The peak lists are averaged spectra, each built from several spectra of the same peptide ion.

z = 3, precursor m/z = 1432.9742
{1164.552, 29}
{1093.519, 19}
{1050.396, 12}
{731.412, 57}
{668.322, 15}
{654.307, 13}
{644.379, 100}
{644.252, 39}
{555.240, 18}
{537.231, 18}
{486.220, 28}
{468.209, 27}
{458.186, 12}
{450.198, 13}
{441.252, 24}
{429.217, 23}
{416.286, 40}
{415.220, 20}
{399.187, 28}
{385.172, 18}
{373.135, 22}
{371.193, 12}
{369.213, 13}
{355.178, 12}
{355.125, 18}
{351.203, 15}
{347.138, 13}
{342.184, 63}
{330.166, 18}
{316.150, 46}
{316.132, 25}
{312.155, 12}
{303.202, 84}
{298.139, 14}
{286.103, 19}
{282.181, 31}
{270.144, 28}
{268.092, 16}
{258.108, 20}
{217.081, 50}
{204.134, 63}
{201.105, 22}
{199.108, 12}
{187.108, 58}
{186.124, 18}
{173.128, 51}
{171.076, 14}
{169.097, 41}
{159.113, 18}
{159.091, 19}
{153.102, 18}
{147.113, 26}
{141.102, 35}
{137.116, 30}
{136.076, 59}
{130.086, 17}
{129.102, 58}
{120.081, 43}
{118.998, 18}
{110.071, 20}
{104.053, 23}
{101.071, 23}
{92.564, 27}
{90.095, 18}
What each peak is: 147.11: y(1); 204.13: y(2); 303.20: y(3); 416.29: y(4); 644.38: y(6); 731.41: y(7); 1093.52: y(10); 1164.55: y(11); 187.11: b(2); 415.22: b(4); 129.10: y(1)-H2O; 130.09: y(1)-NH3; 186.12: y(2)-H2O; 169.10: b(2)-H2O; 282.18: b(3)-H2O; 159.11: a(2); 217.08: int DT; 298.14: int SID-H2O; 312.16: int IDT-H2O; 316.13: int SPM; 316.15: int SID; 330.17: int IDT; 342.18: int PMI; 347.14: int C[+57.0215]VS; 429.22: int SPMI; 441.25: int PMIV; 458.19: int NDDL; 101.07: Imm-Q; 104.05: Imm-M; 120.08: Imm-F; 136.08: Imm-Y
Peptide candidates:
- VSIDTSSLQYENDDLMRPDFN[+0.9840]NDDYAIACC[+57.0215]VSPMIVGK (0.30)
- VSIDTSSLQYENDDLMRPDFNN[+0.9840]DDYAIACC[+57.0215]VSPMIVGK (0.30)
- VSIDTSSLQYEN[+0.9840]DDLMRPDFNNDDYAIACC[+57.0215]VSPMIVGK (0.25)
Protein: Formate acetyltransferase 1 (pflB, P09373) | Position in protein: 391-428

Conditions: Derived from Escherichia coli. Precursor fragmentation: HCD.